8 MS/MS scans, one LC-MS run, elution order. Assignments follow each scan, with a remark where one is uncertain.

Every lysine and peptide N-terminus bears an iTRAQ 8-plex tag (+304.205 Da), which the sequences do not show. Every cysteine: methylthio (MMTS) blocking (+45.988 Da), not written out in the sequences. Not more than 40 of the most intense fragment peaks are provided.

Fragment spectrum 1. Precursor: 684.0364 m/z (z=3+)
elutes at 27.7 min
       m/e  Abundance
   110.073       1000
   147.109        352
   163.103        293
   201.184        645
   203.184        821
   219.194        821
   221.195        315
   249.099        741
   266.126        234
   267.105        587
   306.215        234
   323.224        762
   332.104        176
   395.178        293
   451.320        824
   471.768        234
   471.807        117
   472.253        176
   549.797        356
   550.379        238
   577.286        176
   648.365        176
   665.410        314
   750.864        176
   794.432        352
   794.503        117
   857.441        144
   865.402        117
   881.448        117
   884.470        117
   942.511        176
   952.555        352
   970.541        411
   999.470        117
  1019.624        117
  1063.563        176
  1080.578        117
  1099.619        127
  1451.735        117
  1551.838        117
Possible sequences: unassigned

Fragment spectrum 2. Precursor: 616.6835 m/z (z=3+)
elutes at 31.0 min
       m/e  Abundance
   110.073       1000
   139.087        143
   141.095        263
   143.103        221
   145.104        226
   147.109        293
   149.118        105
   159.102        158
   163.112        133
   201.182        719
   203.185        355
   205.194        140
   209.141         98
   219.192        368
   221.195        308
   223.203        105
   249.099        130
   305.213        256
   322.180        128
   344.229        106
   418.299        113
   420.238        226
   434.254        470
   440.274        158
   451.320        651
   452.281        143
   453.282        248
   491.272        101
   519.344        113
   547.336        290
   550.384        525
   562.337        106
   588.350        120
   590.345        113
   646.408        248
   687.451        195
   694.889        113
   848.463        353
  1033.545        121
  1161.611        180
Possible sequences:
1. ELVSDANQHVK (confidence 0.99)
Peaks accounted for: 110.073 immonium H | 305.213 cleaved tag | 344.229 y3^2 | 434.254 b1 | 451.320 y1 | 519.344 a2 | 547.336 b2 | 550.384 y2 | 646.408 b3 | 687.451 y3 | 848.463 b5 | 1033.545 b7 | 1161.611 b8

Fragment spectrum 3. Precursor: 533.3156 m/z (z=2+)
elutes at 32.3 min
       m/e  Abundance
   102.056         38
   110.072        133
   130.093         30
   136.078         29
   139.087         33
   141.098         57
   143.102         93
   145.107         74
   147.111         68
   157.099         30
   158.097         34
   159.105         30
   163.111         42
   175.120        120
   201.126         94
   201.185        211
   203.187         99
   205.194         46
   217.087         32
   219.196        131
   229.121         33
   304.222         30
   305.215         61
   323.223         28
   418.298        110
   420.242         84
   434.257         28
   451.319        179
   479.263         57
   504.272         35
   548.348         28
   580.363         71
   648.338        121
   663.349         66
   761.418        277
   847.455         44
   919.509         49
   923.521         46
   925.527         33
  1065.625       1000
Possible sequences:
1. LGSLSER (confidence 0.85)
Peaks accounted for: 102.056 immonium E | 175.120 y1 | 305.215 cleaved tag | 418.298 b1 | 504.272 y4 | 648.338 y6 | 1065.625 parent

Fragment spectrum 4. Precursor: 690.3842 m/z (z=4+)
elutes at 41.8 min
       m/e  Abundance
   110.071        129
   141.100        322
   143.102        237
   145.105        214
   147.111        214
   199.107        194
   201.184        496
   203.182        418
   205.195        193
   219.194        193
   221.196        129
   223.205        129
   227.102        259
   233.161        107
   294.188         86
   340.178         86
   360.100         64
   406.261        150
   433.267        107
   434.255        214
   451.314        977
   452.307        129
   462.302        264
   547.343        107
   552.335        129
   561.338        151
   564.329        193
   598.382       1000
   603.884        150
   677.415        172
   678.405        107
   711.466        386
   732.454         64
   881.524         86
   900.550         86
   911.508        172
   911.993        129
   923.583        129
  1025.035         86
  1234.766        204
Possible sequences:
1. EGKPTIVEEDDPELFK (confidence 0.90)
Peaks accounted for: 360.100 EDD internal | 406.261 a1 | 434.255 b1 | 451.314 y1 | 552.335 b5-H2O^2 | 561.338 b5^2 | 598.382 y2 | 711.466 y3 | 923.583 b3 | 1234.766 b6

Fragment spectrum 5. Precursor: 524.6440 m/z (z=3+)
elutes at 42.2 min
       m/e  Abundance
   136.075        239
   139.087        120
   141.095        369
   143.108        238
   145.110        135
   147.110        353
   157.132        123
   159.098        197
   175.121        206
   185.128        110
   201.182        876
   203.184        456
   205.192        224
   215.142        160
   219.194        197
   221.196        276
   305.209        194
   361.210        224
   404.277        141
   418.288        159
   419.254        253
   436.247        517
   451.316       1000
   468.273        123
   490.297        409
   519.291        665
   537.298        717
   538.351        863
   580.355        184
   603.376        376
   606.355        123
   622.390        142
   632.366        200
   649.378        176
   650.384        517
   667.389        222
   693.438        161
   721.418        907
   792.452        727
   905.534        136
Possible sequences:
1. MTIAALESK (confidence 0.99)
Peaks accounted for: 157.132 IA-CO internal | 185.128 IA internal | 305.209 cleaved tag | 436.247 b1 | 451.316 y1 | 519.291 b2-H2O | 537.298 b2 | 538.351 y2 | 622.390 a3 | 632.366 b3-H2O | 649.378 y3-H2O | 650.384 b3 | 667.389 y3 | 721.418 b4 | 792.452 b5 | 905.534 b6

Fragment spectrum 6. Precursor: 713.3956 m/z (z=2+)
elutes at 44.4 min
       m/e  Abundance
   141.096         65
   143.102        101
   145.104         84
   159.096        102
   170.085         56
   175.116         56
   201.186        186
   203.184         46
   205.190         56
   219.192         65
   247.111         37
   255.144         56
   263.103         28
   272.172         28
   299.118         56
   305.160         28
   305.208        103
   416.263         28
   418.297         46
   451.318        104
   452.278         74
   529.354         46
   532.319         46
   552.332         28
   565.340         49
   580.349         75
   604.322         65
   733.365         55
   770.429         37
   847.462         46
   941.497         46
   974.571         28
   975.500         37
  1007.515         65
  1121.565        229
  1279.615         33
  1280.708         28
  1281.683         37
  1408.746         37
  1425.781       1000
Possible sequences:
1. FQIEANFPR (confidence 0.90)
Peaks accounted for: 175.116 y1 | 255.144 y2-NH3 | 272.172 y2 | 452.278 b1 | 580.349 b2 | 604.322 y5 | 733.365 y6 | 1425.781 parent

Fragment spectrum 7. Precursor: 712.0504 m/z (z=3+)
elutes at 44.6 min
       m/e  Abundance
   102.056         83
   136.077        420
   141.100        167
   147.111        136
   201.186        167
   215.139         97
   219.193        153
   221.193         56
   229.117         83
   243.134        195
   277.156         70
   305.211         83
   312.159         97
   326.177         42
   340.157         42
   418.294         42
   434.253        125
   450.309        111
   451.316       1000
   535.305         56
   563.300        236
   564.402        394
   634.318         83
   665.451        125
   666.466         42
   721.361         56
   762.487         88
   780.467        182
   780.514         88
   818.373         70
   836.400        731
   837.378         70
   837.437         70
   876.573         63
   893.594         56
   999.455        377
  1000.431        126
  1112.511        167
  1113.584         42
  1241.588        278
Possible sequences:
1. EEASDYLELDTIK (confidence 0.99)
Peaks accounted for: 102.056 immonium E | 136.077 immonium Y | 215.139 TI internal | 229.117 LD internal | 243.134 LE internal | 277.156 YL internal | 305.211 cleaved tag | 434.253 b1 | 451.316 y1 | 535.305 a2 | 563.300 b2 | 564.402 y2 | 665.451 y3 | 721.361 b4 | 780.467 y4 | 818.373 b5-H2O | 836.400 b5 | 999.455 b6 | 1241.588 b8

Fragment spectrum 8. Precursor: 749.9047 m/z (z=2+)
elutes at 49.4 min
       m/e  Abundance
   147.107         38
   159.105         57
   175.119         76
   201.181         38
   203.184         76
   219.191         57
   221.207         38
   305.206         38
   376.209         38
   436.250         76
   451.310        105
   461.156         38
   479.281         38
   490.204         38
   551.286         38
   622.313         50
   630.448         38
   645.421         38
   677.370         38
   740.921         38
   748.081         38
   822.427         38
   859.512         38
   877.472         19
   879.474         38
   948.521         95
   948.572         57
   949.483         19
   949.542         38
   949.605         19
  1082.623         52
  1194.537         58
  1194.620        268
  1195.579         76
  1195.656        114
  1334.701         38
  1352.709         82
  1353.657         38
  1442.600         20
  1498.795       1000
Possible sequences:
1. MDASLGNLFAR (confidence 0.90)
Peaks accounted for: 175.119 y1 | 436.250 b1 | 622.313 b3 | 677.370 y6 | 822.427 b5 | 948.521 y9 | 1498.795 parent

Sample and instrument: Sample source (organism): Homo sapiens. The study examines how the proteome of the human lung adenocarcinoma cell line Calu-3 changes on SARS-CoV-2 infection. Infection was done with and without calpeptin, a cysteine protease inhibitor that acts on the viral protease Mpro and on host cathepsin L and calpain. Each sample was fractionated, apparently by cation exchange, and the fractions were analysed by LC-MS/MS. Recorded for this sample: strain: Calu-3; material: cells. The sample was digested using trypsin. Instrument of acquisition: TripleTOF 5600.